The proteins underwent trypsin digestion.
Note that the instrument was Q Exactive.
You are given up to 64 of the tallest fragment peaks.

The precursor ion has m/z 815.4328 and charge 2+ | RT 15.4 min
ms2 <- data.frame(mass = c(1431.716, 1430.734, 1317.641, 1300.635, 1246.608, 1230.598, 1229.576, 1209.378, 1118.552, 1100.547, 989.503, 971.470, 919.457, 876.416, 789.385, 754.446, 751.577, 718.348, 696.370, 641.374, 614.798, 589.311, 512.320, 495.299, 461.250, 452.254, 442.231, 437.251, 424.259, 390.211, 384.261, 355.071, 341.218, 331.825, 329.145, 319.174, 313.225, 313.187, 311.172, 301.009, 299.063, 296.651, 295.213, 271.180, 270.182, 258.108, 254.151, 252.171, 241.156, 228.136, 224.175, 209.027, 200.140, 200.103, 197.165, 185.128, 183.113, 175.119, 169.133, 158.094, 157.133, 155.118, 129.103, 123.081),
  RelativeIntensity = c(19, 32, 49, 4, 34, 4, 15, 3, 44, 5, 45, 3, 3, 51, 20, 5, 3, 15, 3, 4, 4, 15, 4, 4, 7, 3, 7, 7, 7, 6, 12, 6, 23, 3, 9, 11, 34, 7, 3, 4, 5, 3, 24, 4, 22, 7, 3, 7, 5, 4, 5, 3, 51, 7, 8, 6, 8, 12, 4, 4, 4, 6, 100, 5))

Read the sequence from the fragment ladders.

For precursor m/z 815.4328 and charge 2+: neutral mass 1628.851 Da.

y ladder, read from the C-terminal end, beginning with water plus a proton (19.018):
y1 175.119: +156.101 = R
y3 319.174: +144.055 = tentatively G + S, order unknown
y4 390.211: +71.037 = A
y5 461.250: +71.039 = A
y6 589.311: +128.061 = Q
y7 718.348: +129.037 = E
y8 789.385: +71.037 = A
y9 876.416: +87.031 = S
y10 989.503: +113.087 = L/I
y11 1118.552: +129.049 = E
y12 1246.608: +128.056 = Q
y13 1317.641: +71.033 = A
y14 1430.734: +113.093 = L/I
Subtract the last y ion from the whole peptide (MH+): 199.12 = tentatively A + K, order unknown

b ladder (N-terminus first), start = proton (1.007):
b2 200.140: +199.133 = tentatively A + K, order unknown
b3 313.225: +113.085 = L/I
b4 384.261: +71.036 = A
b5 512.320: +128.059 = Q
b6 641.374: +129.054 = E
b7 754.446: +113.072 = L/I

Partial sequence: [199.133]LAQELSAEQAA[144.055]R. Read L as L or I.

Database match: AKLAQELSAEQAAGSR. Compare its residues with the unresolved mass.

Gap 199.133 -> AK (199.132)
Gap 144.055 -> GS (144.053)
The whole peptide comes to 1628.848 Da, against 1628.851 measured.

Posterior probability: 0.99
Fragment matches:
157.133	int. LA-CO
158.094	y1-NH3
175.119	y1
183.113	b2-NH3
185.128	int. LA
200.103	int. AQ
200.140	b2
258.108	int. QE
295.213	b3-H2O
313.187	int. LAQ
313.225	b3
319.174	y3
329.145	int. AQE
384.261	b4
390.211	y4
442.231	int. LAQE
461.250	y5
495.299	b5-NH3
512.320	b5
589.311	y6
614.798	y12-H2O²⁺
641.374	b6
718.348	y7
754.446	b7
789.385	y8
876.416	y9
989.503	y10
1100.547	y11-H2O
1118.552	y11
1229.576	y12-NH3
1246.608	y12
1300.635	y13-NH3
1317.641	y13
1430.734	y14